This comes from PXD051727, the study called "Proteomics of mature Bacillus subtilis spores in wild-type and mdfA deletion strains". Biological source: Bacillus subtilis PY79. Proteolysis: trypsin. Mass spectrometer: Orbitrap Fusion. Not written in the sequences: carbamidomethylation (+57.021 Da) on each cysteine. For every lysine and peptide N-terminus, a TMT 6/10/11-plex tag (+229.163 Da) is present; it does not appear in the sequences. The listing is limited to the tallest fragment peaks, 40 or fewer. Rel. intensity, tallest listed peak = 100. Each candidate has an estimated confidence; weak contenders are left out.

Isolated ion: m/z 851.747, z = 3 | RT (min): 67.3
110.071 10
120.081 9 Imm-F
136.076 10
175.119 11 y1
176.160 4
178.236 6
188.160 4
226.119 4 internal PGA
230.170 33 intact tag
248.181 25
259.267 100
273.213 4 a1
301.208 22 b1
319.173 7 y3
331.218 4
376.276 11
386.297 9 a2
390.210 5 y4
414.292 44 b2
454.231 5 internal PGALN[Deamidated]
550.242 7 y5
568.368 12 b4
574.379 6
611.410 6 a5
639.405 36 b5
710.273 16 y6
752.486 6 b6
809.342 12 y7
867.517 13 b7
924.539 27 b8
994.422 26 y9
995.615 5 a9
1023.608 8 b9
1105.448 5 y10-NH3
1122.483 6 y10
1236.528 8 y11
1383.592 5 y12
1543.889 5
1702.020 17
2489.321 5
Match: AIPGALN[Deamidated]GVM[Oxidation]FNQGQVCCAGSR
Conf.: high
Chemical formula: C103[13C]4H174N31[15N]O34S3
Calculated monoisotopic mass: 2552.2137 Da
Bonds covered: 18 of 21
Source protein: Putative aldehyde dehydrogenase DhaS (dhaS, O34660)
Location: 284-305
Organism: Bacillus subtilis
Residues whose order the peaks leave open: P3-G4, G14-Q15, G20-S21